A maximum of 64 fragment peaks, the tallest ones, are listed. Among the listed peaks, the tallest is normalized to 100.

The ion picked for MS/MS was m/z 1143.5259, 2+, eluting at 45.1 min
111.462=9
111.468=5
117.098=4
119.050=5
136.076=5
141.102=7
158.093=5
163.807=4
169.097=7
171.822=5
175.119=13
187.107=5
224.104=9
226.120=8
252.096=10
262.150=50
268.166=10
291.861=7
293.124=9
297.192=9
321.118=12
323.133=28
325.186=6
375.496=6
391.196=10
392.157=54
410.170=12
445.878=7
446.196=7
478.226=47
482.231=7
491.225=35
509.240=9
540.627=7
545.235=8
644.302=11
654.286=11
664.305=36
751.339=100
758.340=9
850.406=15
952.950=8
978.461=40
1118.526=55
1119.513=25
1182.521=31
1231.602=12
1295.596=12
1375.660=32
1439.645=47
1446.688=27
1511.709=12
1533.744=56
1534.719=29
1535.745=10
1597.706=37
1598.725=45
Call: YSNGPAVSAGSLGM[Oxidation]GAVSWSESR
Assignment confidence: 99%
Runners-up: none in contention
Modifications: oxidation on M14 | Elemental formula: C96H148N28O35S | Precursor error: -0.4 ppm | Matched intensity: 58% | Bonds covered: 12 of 22 | Neutral mass: 2285.037 Da
Fragment ions:
- 751.339: y6
- 1118.526: y11-CH4SO
- 262.150: y2
- 478.226: y4
- 1439.645: y14
- 978.461: y9
- 1597.706: y16
- 664.305: y5
- 1375.660: y14-CH4SO
- 1182.521: y11
- 1446.688: y15-CH4SO
- 850.406: y7
- 175.119: y1
- 1231.602: y12-CH4SO
- 1295.596: y12
- 268.166: internal PAV
- 391.196: y3
- 758.340: b8-H2O
- 952.950: y20-NH3(2+)
- 226.120: internal GPA
- 141.102: internal PA-CO
- 169.097: internal PA
- 325.186: internal GPAV
- 136.076: imm. Y
- 158.093: y1-NH3
- 187.107: internal VS

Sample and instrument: The origin of the sample is Homo sapiens. Digested with trypsin. The fragments were produced by HCD.